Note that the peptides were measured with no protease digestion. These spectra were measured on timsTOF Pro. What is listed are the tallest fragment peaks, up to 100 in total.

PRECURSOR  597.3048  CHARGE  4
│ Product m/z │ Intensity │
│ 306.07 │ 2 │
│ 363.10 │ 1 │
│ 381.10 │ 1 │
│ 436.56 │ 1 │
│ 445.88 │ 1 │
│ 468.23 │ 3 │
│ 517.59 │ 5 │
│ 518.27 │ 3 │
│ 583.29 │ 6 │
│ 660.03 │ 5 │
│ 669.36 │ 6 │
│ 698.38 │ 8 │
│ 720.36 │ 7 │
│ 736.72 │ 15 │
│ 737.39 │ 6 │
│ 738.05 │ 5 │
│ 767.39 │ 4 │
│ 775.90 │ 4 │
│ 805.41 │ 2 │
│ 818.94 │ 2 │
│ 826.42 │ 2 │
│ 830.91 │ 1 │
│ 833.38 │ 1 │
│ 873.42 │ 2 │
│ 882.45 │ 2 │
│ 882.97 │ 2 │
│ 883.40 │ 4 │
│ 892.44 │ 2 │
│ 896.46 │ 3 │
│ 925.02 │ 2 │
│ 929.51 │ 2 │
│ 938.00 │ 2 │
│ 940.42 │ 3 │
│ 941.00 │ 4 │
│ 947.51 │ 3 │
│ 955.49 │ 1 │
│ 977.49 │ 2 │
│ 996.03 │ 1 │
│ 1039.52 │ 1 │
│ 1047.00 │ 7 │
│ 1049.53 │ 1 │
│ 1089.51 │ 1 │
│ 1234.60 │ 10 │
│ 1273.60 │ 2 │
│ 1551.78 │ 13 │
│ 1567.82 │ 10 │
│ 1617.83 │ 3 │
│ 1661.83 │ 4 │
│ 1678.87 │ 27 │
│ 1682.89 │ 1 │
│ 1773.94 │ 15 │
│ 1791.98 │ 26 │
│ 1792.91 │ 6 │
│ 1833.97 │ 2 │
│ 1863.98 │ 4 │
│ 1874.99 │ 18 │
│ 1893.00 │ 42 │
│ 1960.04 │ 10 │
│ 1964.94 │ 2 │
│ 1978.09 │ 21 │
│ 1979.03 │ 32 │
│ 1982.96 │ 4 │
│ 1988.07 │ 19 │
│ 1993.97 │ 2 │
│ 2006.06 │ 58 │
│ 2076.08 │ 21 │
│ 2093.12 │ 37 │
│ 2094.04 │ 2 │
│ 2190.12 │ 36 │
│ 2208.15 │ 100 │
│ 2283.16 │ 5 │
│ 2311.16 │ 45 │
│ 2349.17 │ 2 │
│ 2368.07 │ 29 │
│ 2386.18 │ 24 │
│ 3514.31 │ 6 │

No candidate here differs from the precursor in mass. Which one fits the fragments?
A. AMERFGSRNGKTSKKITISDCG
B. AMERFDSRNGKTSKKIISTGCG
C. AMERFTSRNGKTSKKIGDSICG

Option A: AMERFGSRNGKTSKKITISDCG.

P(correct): 99%
Fragment assignments: 2208.15: b(20); 2006.06: b(18); 2311.16: b(21); 1893.00: b(17); 2093.12: b(19); 2190.12: b(20)-H2O; 1678.87: b(15); 1791.98: b(16); 2386.18: parent; 1978.09: a(18); 2076.08: b(19)-NH3; 1988.07: b(18)-H2O; 1874.99: b(17)-H2O; 1773.94: b(16)-H2O; 736.72: b(20)(3+); 1234.60: b(11); 698.38: b(19)(3+); 669.36: y(13)(2+); 2283.16: a(21); 775.90: b(14)(2+); 1661.83: b(15)-NH3; 767.39: b(14)-NH3(2+); 941.00: y(18)-H2O(2+); 468.23: b(8)(2+); 938.00: b(17)-H2O(2+); 306.07: internal SDC; 363.10: y(4)-H2O; 381.10: y(4)